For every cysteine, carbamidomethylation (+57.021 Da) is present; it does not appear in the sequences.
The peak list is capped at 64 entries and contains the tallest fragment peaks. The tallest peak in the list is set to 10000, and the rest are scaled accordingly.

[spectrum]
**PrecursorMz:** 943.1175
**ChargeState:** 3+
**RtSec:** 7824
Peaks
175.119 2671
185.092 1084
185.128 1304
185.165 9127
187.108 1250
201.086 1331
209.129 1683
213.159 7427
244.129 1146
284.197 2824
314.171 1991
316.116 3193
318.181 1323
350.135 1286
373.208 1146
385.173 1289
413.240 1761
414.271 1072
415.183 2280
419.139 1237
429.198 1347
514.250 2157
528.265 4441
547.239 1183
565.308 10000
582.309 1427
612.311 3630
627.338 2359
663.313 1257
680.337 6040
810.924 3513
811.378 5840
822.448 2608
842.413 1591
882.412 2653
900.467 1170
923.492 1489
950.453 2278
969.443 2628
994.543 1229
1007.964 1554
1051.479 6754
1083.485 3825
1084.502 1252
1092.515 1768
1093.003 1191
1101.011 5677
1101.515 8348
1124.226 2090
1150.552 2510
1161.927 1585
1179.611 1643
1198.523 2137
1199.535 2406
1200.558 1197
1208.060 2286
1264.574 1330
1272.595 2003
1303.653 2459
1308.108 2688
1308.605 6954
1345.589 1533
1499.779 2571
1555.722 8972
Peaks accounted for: 175.119 is y(1), 185.128 is LA internal, 185.165 is a(2), 187.108 is VS internal, 201.086 is AE internal, 213.159 is b(2), 244.129 is DK internal, 284.197 is b(3), 314.171 is LAE internal, 316.116 is AED internal, 413.240 is b(4), 415.183 is AEDV internal, 419.139 is SDTD internal, 429.198 is LAED internal, 528.265 is b(5), 565.308 is y(5), 627.338 is b(6), 663.313 is y(6)-NH3, 680.337 is y(6), 811.378 is y(7), 842.413 is y(15)++, 882.412 is y(8), 950.453 is y(17)++, 969.443 is y(9), 1007.964 is y(18)++, 1051.479 is y(19)++, 1083.485 is y(10), 1092.515 is y(20)-NH3++, 1101.011 is y(20)++, 1101.515 is y(20)++ iso1, 1150.552 is y(21)++, 1198.523 is y(11), 1199.535 is y(22)-NH3++, 1208.060 is y(22)++, 1272.595 is y(23)++, 1308.108 is y(24)++, 1308.605 is y(24)++ iso1, 1345.589 is y(12), 1555.722 is y(14)
Interpretation: VLAEDVVSDTDKPLFDNSAMDGYAVR
Conf.: 0.99
Elemental formula: C122H191N31O44S
Intensity explained: 76%
Bonds covered: 19 of 25

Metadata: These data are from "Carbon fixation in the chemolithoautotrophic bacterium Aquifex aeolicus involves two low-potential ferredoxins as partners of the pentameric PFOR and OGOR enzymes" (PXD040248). Species: Aquifex aeolicus. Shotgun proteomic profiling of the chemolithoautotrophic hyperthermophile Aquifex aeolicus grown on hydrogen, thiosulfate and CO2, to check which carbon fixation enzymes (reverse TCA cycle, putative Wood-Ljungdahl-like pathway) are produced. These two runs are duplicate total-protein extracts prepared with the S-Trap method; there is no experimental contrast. Sample details: strain: VF5; material: cells; medium: SME mineral medium with thiosulfate under H2/CO2; time: late exponential phase; extract: total protein extract (5% SDS), S-Trap digestion. The proteins had been digested by trypsin. Fragmentation by HCD; spectra measured on Q Exactive.